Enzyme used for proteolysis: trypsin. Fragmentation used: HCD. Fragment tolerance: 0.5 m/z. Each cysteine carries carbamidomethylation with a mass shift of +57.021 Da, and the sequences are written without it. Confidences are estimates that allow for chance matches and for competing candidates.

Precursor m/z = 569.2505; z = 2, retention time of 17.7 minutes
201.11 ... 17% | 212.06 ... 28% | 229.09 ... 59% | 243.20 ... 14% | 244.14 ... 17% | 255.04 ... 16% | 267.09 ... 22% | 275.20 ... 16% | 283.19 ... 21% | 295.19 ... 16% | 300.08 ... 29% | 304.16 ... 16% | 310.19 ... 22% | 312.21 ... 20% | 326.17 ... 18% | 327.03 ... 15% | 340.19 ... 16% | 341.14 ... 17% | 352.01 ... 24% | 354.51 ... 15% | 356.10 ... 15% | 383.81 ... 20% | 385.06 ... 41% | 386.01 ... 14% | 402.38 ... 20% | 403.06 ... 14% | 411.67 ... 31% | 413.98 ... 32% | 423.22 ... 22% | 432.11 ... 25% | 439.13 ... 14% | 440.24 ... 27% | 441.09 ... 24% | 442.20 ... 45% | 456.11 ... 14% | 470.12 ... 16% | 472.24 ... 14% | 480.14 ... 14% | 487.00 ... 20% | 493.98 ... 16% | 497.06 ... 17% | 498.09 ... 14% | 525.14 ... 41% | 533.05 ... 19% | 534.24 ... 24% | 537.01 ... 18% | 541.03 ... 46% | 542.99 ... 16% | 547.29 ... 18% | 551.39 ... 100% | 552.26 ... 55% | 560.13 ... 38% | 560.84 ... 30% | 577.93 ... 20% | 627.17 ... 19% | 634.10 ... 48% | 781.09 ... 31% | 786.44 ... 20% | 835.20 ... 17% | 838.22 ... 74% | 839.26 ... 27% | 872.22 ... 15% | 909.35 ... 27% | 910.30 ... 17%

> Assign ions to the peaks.
304.16,y2
432.11,y3
547.29,y4
634.10,y5
781.09,y6
838.22,y7
909.35,y8
229.09,b2
300.08,b3
212.06,b2-NH3
487.00,b5-NH3
201.11,a2
560.13,prec-H2O^2+
839.26,y7 M+1
910.30,y8 M+1

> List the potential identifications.
#1 NNAGFSDQER - 99%

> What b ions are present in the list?
b2 and b3.

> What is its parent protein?
Exodeoxyribonuclease (exoA, P37454), residues 163 to 172.